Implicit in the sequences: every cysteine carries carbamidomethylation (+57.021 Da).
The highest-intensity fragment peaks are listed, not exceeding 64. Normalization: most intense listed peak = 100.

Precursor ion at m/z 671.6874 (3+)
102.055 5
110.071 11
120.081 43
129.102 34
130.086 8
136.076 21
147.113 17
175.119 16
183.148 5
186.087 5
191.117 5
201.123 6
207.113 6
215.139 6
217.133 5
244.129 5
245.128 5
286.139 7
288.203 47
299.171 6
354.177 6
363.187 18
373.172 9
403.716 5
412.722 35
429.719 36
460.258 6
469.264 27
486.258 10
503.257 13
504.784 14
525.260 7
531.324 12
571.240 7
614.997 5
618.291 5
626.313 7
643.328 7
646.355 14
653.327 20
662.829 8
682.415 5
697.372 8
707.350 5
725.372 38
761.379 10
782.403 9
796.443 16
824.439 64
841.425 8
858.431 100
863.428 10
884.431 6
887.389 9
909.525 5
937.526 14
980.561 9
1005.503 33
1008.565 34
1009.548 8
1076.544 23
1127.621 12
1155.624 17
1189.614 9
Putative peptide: QARPGSGAVLAFPDDKDLR
Est. probability: 0.99
Modifications: none
Chemical formula: C87H141N27O28
Intensity explained: 72%
Cleavages seen: 10 of 18
Observed mass: 2012.040 Da
Stretches of unproven order: Q1-A8, K16-D17
Interpreted peaks: F immonium at 120.08, y1 at 175.12, int. FP-CO at 217.13, int. DK at 244.13, int. FP at 245.13, y2 at 288.20, b8-H2O++ at 354.18, b8++ at 363.19, b9-H2O++ at 403.72, b9++ at 412.72, y7++ at 429.72, b10-H2O++ at 460.26, b10++ at 469.26, y8++ at 503.26, b11++ at 504.78, y4 at 531.32, int. PDDKD at 571.24, y5 at 646.36, a8 at 697.37, b8-H2O at 707.35, b8 at 725.37, y6 at 761.38, a9 at 796.44, b9 at 824.44, y7 at 858.43, b17++ at 863.43, a10 at 909.53, b10 at 937.53, a11 at 980.56, y8 at 1005.50, b11 at 1008.57, y9 at 1076.54, b12 at 1155.62, y10 at 1189.61

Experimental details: Sample conditions: run type: standard. Note that fragmentation was by HCD. The sample consists of synthetic peptides.